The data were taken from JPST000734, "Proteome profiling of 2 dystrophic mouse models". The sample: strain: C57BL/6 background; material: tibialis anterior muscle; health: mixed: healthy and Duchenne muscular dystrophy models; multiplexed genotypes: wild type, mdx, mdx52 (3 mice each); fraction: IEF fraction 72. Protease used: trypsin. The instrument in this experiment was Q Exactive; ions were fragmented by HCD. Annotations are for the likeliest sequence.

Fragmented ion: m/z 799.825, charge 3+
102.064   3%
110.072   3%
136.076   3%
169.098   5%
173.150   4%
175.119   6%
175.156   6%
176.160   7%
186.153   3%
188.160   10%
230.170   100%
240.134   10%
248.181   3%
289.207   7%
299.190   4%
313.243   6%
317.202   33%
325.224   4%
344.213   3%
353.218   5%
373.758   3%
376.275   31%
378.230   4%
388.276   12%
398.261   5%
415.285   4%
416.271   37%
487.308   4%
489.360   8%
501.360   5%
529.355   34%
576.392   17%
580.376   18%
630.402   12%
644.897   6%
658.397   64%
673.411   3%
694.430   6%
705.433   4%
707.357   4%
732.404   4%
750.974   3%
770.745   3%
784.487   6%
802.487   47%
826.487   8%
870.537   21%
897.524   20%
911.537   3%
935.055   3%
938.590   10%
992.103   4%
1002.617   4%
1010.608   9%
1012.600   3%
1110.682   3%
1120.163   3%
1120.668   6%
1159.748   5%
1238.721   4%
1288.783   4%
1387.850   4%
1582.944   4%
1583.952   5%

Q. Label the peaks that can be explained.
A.
y1+ +K[TMT6plex]	376.275
y2+ +I	489.360
y3+ +S	576.392
y4+ +E	705.433
y4++	353.218
y5+ +P	802.487
y6+ +K[TMT6plex]	1159.748
y6++	580.376
y7+ +E	1288.783
y7++	644.897
y8+ +V	1387.850
y8++	694.430
y9++ +I	750.974
y12++ +PAA	870.537
y13++ +E	935.055
b1+ +[TMT6plex]-S	317.202
b2+ +V	416.271
b3+ +L	529.355
b4+ +E	658.397
b6+ +PA	826.487
b7+ +A	897.524
b8+ +I	1010.608
b10+ +VE	1238.721
b13++ +K[TMT6plex]PE	911.537
y4-H2O++	344.213
b2-H2O+	398.261
a1+	289.207
a2+	388.276
a3+	501.360
a4+	630.402
int PA	169.098
int PAA	240.134
int EK[TMT6plex]	487.308
whole tag	230.170

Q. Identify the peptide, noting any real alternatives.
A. [TMT6plex]-SVLEPAAIVEK[TMT6plex]PESIK[TMT6plex] (99%)

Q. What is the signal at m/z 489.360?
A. The peak at m/z 489.360 comes from y2+, that is, the last 2 residues (IK), charge 1+.